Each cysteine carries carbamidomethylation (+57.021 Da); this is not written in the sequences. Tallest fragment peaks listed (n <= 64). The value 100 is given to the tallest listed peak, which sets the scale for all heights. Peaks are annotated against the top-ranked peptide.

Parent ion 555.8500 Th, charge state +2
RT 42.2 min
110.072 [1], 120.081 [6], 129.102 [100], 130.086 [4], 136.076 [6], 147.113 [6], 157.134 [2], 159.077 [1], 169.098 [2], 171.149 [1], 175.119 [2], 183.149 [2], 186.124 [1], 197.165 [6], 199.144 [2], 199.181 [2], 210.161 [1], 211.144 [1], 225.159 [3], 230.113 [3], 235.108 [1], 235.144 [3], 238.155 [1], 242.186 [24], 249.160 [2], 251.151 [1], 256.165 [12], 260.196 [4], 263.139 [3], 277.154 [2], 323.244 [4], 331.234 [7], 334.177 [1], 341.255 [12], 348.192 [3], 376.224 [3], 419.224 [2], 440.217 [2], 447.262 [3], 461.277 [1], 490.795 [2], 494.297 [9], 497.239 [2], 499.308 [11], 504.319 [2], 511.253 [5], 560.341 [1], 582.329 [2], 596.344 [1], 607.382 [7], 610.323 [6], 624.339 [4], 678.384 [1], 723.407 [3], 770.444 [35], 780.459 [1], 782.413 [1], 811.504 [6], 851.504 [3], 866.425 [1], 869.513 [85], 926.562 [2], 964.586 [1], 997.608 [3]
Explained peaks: y1-H2O 129.102 | y1-NH3 130.086 | immonium Y 136.076 | y1 147.113 | b2-NH3 225.159 | internal-YA 235.108 | internal-VY-CO 235.144 | b2 242.186 | internal-YI-CO 249.160 | y2 260.196 | internal-VY 263.139 | internal-YI 277.154 | b3-H2O 323.244 | y3 331.234 | b3 341.255 | internal-IYA 348.192 | internal-VYI 376.224 | internal-YIY 440.217 | internal-IYAL 461.277 | y8-NH3^2 490.795 | y4 494.297 | y8^2 499.308 | b4 504.319 | internal-YIYA 511.253 | y5 607.382 | y6 770.444 | b6 780.459 | b7 851.504 | y7 869.513 | b8 964.586 | y8 997.608
Possible identities: {"IKVYIYALK": 0.99}
Elemental formula: C56H91N11O12
Precursor mass error: +0.5 ppm
Cleavages seen: 8 of 8
Stretches of unproven order: none

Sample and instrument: The biological material was derived from Homo sapiens. Digestion of the proteins employed trypsin. Peptide fragmentation: HCD.